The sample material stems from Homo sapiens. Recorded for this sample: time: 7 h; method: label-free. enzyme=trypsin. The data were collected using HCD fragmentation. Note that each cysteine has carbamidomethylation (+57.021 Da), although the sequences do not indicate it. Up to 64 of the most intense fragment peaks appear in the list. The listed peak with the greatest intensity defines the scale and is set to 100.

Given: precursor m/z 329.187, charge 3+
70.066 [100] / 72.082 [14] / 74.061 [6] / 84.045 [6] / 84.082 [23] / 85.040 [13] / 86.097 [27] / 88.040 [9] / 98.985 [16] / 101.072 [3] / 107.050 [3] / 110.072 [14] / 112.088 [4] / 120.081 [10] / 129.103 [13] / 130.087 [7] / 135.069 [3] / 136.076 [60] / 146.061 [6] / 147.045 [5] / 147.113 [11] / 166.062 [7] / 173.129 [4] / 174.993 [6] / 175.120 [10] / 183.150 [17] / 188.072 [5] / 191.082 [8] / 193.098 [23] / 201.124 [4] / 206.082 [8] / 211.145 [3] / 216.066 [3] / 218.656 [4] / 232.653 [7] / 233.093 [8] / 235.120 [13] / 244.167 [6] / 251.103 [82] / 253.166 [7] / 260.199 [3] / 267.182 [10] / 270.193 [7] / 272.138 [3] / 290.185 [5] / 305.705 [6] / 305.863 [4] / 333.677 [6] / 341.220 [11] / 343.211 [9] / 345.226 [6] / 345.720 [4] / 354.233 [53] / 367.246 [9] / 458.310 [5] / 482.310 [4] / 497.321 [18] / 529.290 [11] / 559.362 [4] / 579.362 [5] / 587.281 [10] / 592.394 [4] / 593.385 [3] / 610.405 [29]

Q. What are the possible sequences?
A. DYPLRPPK (very high, 99%)

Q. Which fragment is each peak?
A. 70.066 immonium P; 74.061 y1 2+; 84.082 immonium K-NH3; 86.097 immonium L/I; 88.040 a1; 112.088 immonium R-NH3; 129.103 y1-H2O; 130.087 y1-NH3; 136.076 immonium Y; 147.113 y1; 183.150 internal PL-CO; 211.145 internal PL; 244.167 y2; 251.103 a2; 270.193 internal LR; 305.705 y5 2+; 341.220 y3; 345.720 y6-NH3 2+; 354.233 y6 2+; 367.246 internal PLR; 497.321 y4; 593.385 y5-NH3; 610.405 y5

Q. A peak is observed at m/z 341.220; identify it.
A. m/z 341.220 is assigned as y3, that is, the last 3 residues (PPK), charge 1+.

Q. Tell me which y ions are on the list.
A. y1, y2, y3, y4, y5 and y6.

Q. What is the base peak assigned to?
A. That peak, m/z 70.066, is immonium P: the immonium ion of proline.